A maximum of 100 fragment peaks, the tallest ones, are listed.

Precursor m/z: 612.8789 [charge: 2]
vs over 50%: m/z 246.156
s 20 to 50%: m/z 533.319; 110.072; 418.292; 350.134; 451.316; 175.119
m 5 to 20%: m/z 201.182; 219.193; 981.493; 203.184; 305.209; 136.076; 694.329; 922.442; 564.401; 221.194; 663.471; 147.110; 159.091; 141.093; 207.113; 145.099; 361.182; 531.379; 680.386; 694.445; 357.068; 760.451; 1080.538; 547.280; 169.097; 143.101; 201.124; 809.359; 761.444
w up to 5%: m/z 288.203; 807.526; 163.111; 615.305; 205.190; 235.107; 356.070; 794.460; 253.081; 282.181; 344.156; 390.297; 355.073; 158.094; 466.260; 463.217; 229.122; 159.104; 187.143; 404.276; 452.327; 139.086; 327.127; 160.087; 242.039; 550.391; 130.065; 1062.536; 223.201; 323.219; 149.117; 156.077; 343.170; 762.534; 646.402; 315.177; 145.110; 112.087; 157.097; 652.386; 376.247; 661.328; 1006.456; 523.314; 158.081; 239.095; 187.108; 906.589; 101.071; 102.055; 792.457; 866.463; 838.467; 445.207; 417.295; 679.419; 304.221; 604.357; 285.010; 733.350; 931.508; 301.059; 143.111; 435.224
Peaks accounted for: 207.113 a2, 235.107 b2, 350.134 b3, 435.224 a4, 445.207 b4-H2O, 451.316 y1, 463.217 b4, 564.401 y2, 604.357 prec-NH3(2+), 663.471 y3, 762.534 y4
Sequences that fit:
1) SFDLVVLK(+304.21), 80%

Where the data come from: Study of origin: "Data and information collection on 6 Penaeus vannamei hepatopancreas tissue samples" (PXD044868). Species: Penaeus vannamei. Sample conditions: material: hepatopancreas; treatment: white spot syndrome virus infection; time: 12 h post infection. Digestion was done with trypsin. Tandem mass spectra were obtained on Q Exactive HF.